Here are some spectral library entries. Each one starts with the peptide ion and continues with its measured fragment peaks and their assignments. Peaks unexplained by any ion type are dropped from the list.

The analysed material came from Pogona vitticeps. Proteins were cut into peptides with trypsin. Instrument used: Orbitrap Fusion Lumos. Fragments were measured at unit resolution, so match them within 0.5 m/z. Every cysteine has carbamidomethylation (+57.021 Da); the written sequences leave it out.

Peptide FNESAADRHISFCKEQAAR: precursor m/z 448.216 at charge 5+
• 175.2 — 11 (y1)
• 244.2 — 10 (b2-18)
• 317.1 — 19 (y3)
• 428.3 — 14 (y4-17)
• 432.0 — 47 (y7^2+)
• 445.4 — 51 (y4)
• 514.6 — 45 (b9^2+)
• 539.9 — 33 (y13^3+ or y9-18^2+)
• 549.0 — 85 (y9^2+)
• 564.0 — 61 (y14^3+)
• 574.3 — 57 (y5)
• 587.5 — 77 (y15^3+)
• 616.6 — 100 (y16^3+)
• 702.5 — 36 (y6)
• 845.1 — 22 (y14^2+)
• 862.4 — 43 (y7)
• 1009.6 — 12 (y8)
• 1096.6 — 15 (y9)
Certainty: secure

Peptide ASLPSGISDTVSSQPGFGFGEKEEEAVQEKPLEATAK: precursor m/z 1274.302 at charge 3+
• 712.6 — 10 (y7-17)
• 729.7 — 45 (y7)
• 857.9 — 23 (y8)
• 986.8 — 20 (y9)
• 1096.0 — 24 (y20^2+)
• 1097.8 — 20 (b12-18 or y10-17)
• 1114.9 — 29 (y10)
• 1169.2 — 15 (y21^2+)
• 1184.9 — 60 (b13-18)
• 1197.9 — 15 (y22^2+)
• 1214.0 — 25 (y11)
• 1285.0 — 27 (y12)
• 1354.1 — 32 (y25^2+)
• 1414.0 — 22 (y13)
• 1438.1 — 10 (y27-18^2+)
• 1447.1 — 30 (y27^2+)
• 1524.9 — 11 (y14-18)
• 1543.0 — 22 (y14)
• 1546.9 — 10 (b30^2+)
• 1589.7 — 27 (y30-18^2+)
• 1598.7 — 100 (y30^2+)
• 1655.1 — 20 (y31^2+ or y15-17)
• 1672.0 — 25 (y15)
• 1683.8 — 22 (y32^2+)
• 1718.1 — 10 (y33-18^2+)
• 1727.2 — 28 (y33^2+)
• 1766.7 — 16 (y34-18^2+)
• 1775.7 — 58 (y34^2+)
• 1800.0 — 18 (y16)
Certainty: secure

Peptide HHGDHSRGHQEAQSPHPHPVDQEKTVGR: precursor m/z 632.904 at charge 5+
• 275.2 — 28 (b2)
• 409.5 — 10 (y7^2+)
• 432.3 — 30 (y4)
• 516.5 — 12 (y9^2+ or b14-18^3+)
• 560.4 — 17 (y5)
• 564.9 — 49 (y10^2+)
• 628.3 — 100 (y17^3+)
• 675.4 — 15 (b12^2+)
• 678.6 — 21 (b18^3+)
• 682.1 — 48 (y12^2+)
• 739.6 — 10 (b13^2+)
• 782.2 — 49 (b21^3+)
• 822.5 — 12 (b15-18^2+)
• 868.0 — 24 (b23^3+)
• 932.5 — 14 (y8)
• 1128.6 — 50 (y10)
Certainty: secure

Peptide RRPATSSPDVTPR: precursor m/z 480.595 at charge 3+
• 175.3 — 5 (y1)
• 272.3 — 5 (y2)
• 335.4 — 4 (b6^2+)
• 343.1 — 30 (y6^2+)
• 356.3 — 4 (y3-17)
• 379.0 — 13 (b7^2+)
• 427.6 — 5 (b8^2+)
• 454.3 — 6 (y4-18)
• 463.3 — 10 (b4-18)
• 472.6 — 54 (y4)
• 484.8 — 100 (b9^2+)
• 534.4 — 11 (b10^2+)
• 565.4 — 5 (b5-17)
• 575.9 — 10 (b11-18^2+)
• 584.9 — 23 (b11^2+)
• 587.4 — 16 (y5)
• 642.4 — 17 (y12^2+)
• 669.5 — 4 (b6)
• 684.4 — 35 (y6)
• 739.4 — 15 (b7-17)
• 771.4 — 10 (y7)
• 858.4 — 7 (y8)
• 959.5 — 4 (y9)
• 1127.6 — 7 (y11)
Certainty: secure